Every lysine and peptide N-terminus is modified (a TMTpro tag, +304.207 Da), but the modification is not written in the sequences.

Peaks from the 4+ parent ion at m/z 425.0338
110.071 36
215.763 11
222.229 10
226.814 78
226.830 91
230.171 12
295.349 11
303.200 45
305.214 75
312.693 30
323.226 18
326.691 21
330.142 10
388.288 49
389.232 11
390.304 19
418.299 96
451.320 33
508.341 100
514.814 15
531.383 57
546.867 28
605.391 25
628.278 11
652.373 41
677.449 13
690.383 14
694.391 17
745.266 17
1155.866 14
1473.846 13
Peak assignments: [(451.320, "y1 +K"), (508.341, "y2 +G"), (605.391, "y3 +P"), (303.200, "y3++"), (418.299, "b1 +L"), (531.383, "b2 +I"), (546.867, "b4++ +EK"), (390.304, "a1"), (305.214, "whole tag")]
First choice: LIEKPGK
Reliability: very high, 99%
Modified residues: only the fixed ones
Chemical formula: C60[13C]21H140N12[15N]6O19
Monoisotopic mass: 1696.1069 Da
Intensity explained: 47%
Bonds covered: 5 of 6
From protein: Putative oligopeptide transport system ATP-binding protein (appD, Q6ML33)
Location: 59-65

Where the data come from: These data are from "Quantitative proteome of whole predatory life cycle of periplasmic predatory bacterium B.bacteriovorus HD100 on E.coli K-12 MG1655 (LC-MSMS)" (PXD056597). Derived from Bdellovibrio bacteriovorus HD100. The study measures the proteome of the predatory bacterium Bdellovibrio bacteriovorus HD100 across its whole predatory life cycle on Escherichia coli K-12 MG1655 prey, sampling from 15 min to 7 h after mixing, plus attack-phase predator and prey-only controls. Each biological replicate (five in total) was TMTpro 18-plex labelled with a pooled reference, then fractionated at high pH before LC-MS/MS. Experimental condition: strain: HD100 and K-12 MG1655; material: cell pellet; genotype: wild type; medium: Ca/HEPES buffer. The enzyme used for digestion was trypsin. Mass spectrometer used: Orbitrap Fusion Lumos.